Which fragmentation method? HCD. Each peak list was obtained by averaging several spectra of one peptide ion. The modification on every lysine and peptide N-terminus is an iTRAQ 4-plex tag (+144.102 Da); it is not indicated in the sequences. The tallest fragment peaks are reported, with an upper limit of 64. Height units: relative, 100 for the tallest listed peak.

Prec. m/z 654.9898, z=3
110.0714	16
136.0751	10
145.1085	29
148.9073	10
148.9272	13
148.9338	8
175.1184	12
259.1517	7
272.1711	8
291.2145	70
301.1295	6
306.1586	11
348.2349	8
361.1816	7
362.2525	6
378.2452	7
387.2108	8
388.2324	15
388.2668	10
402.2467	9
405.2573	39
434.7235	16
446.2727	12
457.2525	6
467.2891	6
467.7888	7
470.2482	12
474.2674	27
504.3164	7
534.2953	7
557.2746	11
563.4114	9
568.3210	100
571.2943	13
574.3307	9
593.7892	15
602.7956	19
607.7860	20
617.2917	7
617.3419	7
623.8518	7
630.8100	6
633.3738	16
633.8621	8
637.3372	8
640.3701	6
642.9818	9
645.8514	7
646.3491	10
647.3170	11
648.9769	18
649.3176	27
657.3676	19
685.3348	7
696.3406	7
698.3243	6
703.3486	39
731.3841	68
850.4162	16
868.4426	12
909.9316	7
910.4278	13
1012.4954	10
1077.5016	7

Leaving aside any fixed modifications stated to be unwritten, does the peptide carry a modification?
Modifications to report: none.

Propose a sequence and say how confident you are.
NQTTNFTGSHYYNK
Match probability: 0.99

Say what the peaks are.
110.07	imm H
136.08	imm Y
145.11	intact tag
259.15	b1+
291.21	y1+
301.13	internal HY
387.21	b2+
388.23	y2-NH3+
405.26	y2+
434.72	y5++
470.25	b3-H2O+
557.27	y8++
568.32	y3+
571.29	b4-H2O+
607.79	b10-H2O++
630.81	y9++
649.32	precursor-NH3+++
685.33	b5-H2O+
698.32	b11++
703.35	b5+
731.38	y4+
850.42	b6+
868.44	y5+
1012.50	y7+
1077.50	b9-H2O+

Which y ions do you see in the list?
y1, y2, y3, y4, y5, y7, y8 and y9.

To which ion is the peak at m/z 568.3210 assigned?
The peak at m/z 568.3210 is the ion y3+, which here means the last 3 residues (YNK), charge 1+.